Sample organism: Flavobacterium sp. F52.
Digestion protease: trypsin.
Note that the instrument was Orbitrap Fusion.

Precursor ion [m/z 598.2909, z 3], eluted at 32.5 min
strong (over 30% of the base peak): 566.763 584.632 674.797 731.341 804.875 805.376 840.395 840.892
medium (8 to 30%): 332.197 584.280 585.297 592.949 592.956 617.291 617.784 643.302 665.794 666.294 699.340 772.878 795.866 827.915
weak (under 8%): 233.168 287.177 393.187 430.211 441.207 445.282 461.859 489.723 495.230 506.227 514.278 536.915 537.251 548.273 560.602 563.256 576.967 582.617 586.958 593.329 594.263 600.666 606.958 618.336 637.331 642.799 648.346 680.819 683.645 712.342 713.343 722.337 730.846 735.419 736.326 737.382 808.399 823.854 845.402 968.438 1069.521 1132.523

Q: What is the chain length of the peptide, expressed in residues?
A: Residues: 16.

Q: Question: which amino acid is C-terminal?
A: Residue: arginine (R).

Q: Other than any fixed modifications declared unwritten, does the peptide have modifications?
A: Yes, modified as follows: oxidation on M15.

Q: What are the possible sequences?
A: IAFLDTPGHEAFTAM[Oxidation]R, near certain

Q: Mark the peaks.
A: 332.197 is b3 | 393.187 is y3 | 445.282 is b4 | 489.723 is y8^2 | 536.915 is y14^3 | 537.251 is y14^3 isotope | 560.602 is y15^3 | 566.763 is y10^2 | 617.291 is y11^2 | 642.799 is y12-64^2 | 648.346 is y6-64 | 665.794 is y12-18^2 | 666.294 is y12-17^2 | 674.797 is y12^2 | 699.340 is y13-64^2 | 712.342 is y6 | 722.337 is y13-18^2 | 731.341 is y13^2 | 772.878 is y14-64^2 | 795.866 is y14-18^2 | 804.875 is y14^2 | 805.376 is y14^2 isotope | 808.399 is y15-64^2 | 840.395 is y15^2 | 840.892 is y15^2 isotope | 1132.523 is y10